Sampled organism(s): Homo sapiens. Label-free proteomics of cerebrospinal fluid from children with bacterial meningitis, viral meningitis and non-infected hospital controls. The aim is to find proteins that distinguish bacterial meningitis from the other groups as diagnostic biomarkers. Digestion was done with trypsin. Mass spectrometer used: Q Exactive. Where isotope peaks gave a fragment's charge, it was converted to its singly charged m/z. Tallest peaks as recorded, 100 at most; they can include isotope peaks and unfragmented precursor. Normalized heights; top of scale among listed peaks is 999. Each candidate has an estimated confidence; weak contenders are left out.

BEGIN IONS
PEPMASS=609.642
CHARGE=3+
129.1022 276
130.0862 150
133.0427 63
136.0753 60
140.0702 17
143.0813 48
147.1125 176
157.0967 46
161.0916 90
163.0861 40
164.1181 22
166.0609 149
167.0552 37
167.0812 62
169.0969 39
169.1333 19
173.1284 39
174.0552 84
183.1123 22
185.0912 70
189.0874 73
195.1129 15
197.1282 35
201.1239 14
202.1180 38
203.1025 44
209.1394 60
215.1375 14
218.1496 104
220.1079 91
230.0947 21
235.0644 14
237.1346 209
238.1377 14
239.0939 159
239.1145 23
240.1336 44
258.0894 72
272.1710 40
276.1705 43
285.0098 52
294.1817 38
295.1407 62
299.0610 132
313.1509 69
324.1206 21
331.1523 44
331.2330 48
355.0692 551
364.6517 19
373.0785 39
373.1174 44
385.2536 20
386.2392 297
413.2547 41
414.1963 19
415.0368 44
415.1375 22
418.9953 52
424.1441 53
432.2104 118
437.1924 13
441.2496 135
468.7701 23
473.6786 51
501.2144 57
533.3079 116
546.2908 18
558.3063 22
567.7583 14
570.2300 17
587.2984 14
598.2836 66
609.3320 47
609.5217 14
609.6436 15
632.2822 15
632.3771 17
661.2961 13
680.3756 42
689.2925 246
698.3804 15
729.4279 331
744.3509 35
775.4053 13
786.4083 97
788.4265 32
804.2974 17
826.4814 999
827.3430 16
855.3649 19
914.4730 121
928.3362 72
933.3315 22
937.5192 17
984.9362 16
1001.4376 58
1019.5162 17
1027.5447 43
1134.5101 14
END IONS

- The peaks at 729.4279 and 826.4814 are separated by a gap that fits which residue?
  The residue mass of proline (P) is 97.0528, which matches the gap of 97.0535.

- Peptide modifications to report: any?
  Yes. On the peptide: carbamidomethylation on C6.

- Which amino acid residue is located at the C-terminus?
  K, lysine.

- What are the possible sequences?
  STKDPC[Carbamidomethyl]PSQPPVFPAAK, 99%

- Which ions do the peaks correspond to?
  147.1125  y(1)
218.1496  y(2)
386.2392  y(4)
533.3079  y(5)
632.3771  y(6)
729.4279  y(7)
826.4814  y(8)
189.0874  b(2)
432.2104  b(4)
689.2925  b(6)
437.1924  b(8)^2
1001.4376  b(9)
129.1022  y(1)-18
130.0862  y(1)-17
201.1239  y(2)-17
937.5192  y(9)-17
414.1963  b(4)-18
855.3649  b(8)-18
161.0916  a(2)
661.2961  a(6)
609.6436  p^3
143.0813  internal-AA
157.0967  internal-PS-28
167.0812  internal-PS-18
169.0969  internal-PA
169.1333  internal-PV-28
185.0912  internal-PS
195.1129  internal-PP
197.1282  internal-PV
230.0947  internal-PC[Carbamidomethyl]-28
240.1336  internal-PAA
258.0894  internal-PC[Carbamidomethyl]
294.1817  internal-PPV
295.1407  internal-PSQ-18
313.1509  internal-PSQ
373.1174  internal-DPC[Carbamidomethyl]
441.2496  internal-PPVF
501.2144  internal-KDPC[Carbamidomethyl]
570.2300  internal-PC[Carbamidomethyl]PSQ
133.0427  imm(C(cam))

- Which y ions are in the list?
  y1, y2, y4, y5, y6, y7 and y8.

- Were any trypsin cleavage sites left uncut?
  1 in total, after K3.